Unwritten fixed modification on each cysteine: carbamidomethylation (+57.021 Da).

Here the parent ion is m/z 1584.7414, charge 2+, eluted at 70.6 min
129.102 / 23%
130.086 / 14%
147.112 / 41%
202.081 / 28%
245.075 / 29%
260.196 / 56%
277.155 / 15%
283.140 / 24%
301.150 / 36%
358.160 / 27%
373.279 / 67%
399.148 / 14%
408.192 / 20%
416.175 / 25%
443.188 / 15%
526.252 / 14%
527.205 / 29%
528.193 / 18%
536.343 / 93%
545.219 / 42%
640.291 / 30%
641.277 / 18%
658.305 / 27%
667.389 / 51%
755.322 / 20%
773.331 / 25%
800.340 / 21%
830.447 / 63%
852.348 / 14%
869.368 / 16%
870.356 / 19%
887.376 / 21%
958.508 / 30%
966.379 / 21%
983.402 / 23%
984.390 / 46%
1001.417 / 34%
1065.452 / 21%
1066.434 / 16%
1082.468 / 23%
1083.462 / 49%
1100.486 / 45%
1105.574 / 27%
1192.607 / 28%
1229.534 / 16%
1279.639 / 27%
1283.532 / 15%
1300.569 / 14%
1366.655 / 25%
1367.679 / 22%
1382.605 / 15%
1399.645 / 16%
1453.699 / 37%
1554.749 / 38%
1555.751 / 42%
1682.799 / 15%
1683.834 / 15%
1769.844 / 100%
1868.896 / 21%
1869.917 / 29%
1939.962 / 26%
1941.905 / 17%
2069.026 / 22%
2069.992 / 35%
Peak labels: [(147.112, "y1 +K"), (260.196, "y2 +L"), (373.279, "y3 +L"), (536.343, "y4 +Y"), (667.389, "y5 +M"), (830.447, "y6 +Y"), (958.508, "y7 +Q"), (1105.574, "y8 +F"), (1192.607, "y9 +S"), (1279.639, "y10 +S"), (1366.655, "y11 +S"), (1453.699, "y12 +S"), (1554.749, "y13 +T"), (1682.799, "y14 +Q"), (1769.844, "y15 +S"), (1868.896, "y16 +V"), (1939.962, "y17 +A"), (202.081, "b2 +NS"), (301.150, "b3 +V"), (416.175, "b4 +D"), (545.219, "b5 +E"), (658.305, "b6 +L"), (773.331, "b7 +N(deam)"), (887.376, "b8 +N"), (1001.417, "b9 +N"), (1100.486, "b10 +V"), (1229.534, "b11 +E"), (1300.569, "b12 +A"), (1399.645, "b13 +V"), (129.102, "y1-H2O"), (130.086, "y1-NH3"), (283.140, "b3-H2O"), (399.148, "b4-NH3"), (527.205, "b5-H2O"), (528.193, "b5-NH3"), (640.291, "b6-H2O"), (641.277, "b6-NH3"), (755.322, "b7-H2O"), (869.368, "b8-H2O"), (870.356, "b8-NH3"), (983.402, "b9-H2O"), (984.390, "b9-NH3"), (1082.468, "b10-H2O"), (1083.462, "b10-NH3"), (1283.532, "b12-NH3"), (1382.605, "b13-NH3"), (245.075, "int(DE)"), (277.155, "int(YL)"), (358.160, "int(DEL)"), (408.192, "int(MYL)"), (443.188, "int(N(deam)NNV)"), (1555.751, "y13 M+1")]
Top candidate: NSVDELN(deam)NNVEAVSQTSSSSFQYMYLLK
P(correct): 0.75
Lower-ranked matches: NSVDELNN(deam)NVEAVSQTSSSSFQYMYLLK (0.20)
These differ only in where the modification sits.
Source protein: Fibrinogen beta chain (FGB, P02675) | Location: 125-152 | Measured neutral mass: 3167.468 Da

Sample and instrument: Species of origin: Homo sapiens. Recorded for this sample: material: ejaculated spermatozoa. Digestion enzyme: trypsin. Fragmentation = HCD.